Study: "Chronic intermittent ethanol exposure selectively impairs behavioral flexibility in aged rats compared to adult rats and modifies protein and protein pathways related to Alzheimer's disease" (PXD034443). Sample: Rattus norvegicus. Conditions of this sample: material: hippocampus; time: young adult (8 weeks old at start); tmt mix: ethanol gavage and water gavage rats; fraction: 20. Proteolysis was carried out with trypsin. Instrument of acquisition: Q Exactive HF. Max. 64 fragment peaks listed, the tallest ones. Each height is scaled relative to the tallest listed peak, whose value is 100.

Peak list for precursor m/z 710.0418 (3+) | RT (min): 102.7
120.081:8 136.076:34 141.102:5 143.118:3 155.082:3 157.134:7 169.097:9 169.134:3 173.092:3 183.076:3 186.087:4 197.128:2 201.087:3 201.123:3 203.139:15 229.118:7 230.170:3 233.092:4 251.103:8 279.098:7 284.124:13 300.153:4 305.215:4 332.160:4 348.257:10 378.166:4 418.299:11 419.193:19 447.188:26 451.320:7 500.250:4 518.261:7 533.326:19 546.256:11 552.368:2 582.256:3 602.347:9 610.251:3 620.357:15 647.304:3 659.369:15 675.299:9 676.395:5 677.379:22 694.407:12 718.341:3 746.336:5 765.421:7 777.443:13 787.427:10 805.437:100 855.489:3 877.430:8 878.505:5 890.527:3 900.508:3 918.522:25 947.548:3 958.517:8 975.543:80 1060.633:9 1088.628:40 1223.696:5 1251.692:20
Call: [TMTpro]-LDSGQLGLYPAN[Deamidated]YVEAI
Match confidence: 0.90
Modified residues: a TMTpro tag on the N-terminus and deamidation on N12 | Formula: C91[13C]7H151N19[15N]2O31 | Share of listed intensity explained: 82% | From protein: Protein kinase C and casein kinase substrate in neurons protein 1 (Pacsin1, Q9Z0W5) | Precursor neutral mass: 2127.104 Da | Residues whose order the peaks leave open: P10-E15, A16-I17
Matched peaks: 805.437 b5 | 975.543 b7 | 1088.628 b8 | 136.076 imm(Y) | 447.188 internal YPAN[Deamidated] | 918.522 b6 | 677.379 b4 | 1251.692 b9 | 533.326 b2 | 659.369 b4-H2O | 620.357 b3 | 203.139 y2 | 284.124 internal PAN[Deamidated] | 777.443 a5 | 546.256 internal PAN[Deamidated]YV | 418.299 b1 | 787.427 b5-H2O | 1060.633 a8 | 675.299 internal PAN[Deamidated]YVE | 169.097 internal PA | 602.347 b3-H2O | 251.103 internal N[Deamidated]Y-CO | 877.430 y8 | 958.517 b7-NH3 | 279.098 internal N[Deamidated]Y | 229.118 internal VE | 141.102 internal PA-CO | 1223.696 a9 | 186.087 internal GQ | 305.215 intact tag | 300.153 internal VEA | 378.166 internal N[Deamidated]YV | 332.160 internal YPA | 890.527 a6 | 173.092 internal EA-CO | 201.123 internal VE-CO | 947.548 a7 | 900.508 b6-H2O | 201.087 internal EA | 183.076 internal EA-H2O